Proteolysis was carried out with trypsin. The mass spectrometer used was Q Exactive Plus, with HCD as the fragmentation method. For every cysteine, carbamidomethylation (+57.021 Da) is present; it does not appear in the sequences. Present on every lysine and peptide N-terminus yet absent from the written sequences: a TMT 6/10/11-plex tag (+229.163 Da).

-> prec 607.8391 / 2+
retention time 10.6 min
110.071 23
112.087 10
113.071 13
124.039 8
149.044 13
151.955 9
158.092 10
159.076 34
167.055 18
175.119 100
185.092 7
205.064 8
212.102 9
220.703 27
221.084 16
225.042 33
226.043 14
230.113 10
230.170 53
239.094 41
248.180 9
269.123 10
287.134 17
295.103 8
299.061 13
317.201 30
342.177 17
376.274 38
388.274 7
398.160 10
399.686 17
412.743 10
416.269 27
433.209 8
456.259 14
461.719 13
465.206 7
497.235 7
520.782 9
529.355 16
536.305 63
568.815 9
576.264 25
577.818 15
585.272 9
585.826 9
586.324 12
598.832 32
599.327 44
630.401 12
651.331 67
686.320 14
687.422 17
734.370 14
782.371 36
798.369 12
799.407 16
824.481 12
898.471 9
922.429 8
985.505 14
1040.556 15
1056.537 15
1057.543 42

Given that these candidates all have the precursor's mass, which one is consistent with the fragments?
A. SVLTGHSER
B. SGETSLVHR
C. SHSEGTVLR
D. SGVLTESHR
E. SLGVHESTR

Answer: A
The b and y ions that match come to 15 for A, 5 for B, 5 for C, 6 for D and 5 for E.

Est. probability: 99%
Fragment matches: 175.119 = y1+; 230.170 = tag ion; 599.327 = parent-NH3++; 782.371 = y7-NH3+; 598.832 = parent-H2O++; 317.201 = b1+; 416.269 = b2+; 110.071 = immonium H; 687.422 = b5+; 287.134 = y2-NH3+; 529.355 = b3+; 799.407 = y7+; 1040.556 = b8+; 686.320 = y6+; 456.259 = b7++; 824.481 = b6+; 630.401 = b4+; 158.092 = y1-NH3+; 112.087 = immonium R-NH3; 412.743 = b6++; 898.471 = y8+; 585.272 = y5+; 520.782 = b8++; 388.274 = a2+